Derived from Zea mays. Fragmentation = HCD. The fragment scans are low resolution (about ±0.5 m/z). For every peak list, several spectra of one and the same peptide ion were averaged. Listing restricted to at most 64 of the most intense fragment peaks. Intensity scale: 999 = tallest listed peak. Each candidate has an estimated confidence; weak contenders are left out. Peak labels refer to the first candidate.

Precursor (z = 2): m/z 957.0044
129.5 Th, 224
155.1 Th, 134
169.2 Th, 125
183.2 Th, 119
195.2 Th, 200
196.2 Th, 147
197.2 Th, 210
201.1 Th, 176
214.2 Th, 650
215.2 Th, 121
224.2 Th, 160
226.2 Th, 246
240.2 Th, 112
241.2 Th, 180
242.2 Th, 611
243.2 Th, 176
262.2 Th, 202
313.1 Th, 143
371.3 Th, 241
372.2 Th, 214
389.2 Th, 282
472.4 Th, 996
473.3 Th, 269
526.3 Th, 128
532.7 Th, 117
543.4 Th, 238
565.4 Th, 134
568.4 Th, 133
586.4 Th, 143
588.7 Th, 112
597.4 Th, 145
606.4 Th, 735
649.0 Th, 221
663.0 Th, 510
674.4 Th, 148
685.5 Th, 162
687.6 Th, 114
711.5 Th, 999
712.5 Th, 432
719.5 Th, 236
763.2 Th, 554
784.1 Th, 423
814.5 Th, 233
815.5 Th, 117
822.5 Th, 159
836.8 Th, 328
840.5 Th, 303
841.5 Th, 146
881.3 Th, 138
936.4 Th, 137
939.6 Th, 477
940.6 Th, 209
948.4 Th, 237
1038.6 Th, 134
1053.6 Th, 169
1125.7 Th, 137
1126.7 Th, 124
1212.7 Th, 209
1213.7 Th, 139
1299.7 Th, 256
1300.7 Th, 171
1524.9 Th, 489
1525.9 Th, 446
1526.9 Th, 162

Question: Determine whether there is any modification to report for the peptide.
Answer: No, none.

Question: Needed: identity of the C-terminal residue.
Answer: Residue: lysine (K).

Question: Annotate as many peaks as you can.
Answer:
  262.2 y(2) +DK
  472.4 y(4) +PI
  711.5 y(7) +PAA
  840.5 y(8) +E
  939.6 y(9) +V
  1038.6 y(10) +V
  1125.7 y(11) +S
  1212.7 y(12) +S
  1524.9 y(16)
  763.2 y(16) 2+
  836.8 y(17) 2+ +F
  242.2 b(2) +QI
  389.2 b(3) +F
  822.5 y(8)-H2O
  224.2 b(2)-H2O
  371.3 b(3)-H2O
  214.2 a(2)
  586.4 a(6)
  526.3 b(5)-NH3 or y(5)-NH3
  543.4 b(5) or y(5)
  597.4 b(6)-NH3 or y(6)-NH3
  1299.7 y(13) or b(13)
  948.4 precursor-H2O 2+
  473.3 y(4) isotope
  712.5 y(7) isotope
  841.5 y(8) isotope
  940.6 y(9) isotope
  1213.7 y(12) isotope
  1525.9 y(16) isotope

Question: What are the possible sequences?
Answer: QIFPGASSSVVEPAAPIDK
Probability: 0.99
Not ruled out: none

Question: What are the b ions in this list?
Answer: b2 and b3.

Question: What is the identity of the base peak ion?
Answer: The peak at m/z 711.5 is the ion y(7), which here means the last 7 residues (PAAPIDK), charge 1+.

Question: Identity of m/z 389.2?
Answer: The peak at m/z 389.2 comes from b(3), that is, the first 3 residues (QIF), charge 1+.

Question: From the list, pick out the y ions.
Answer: y2, y4, y7, y8, y9, y10, y11, y12, y16 and y17.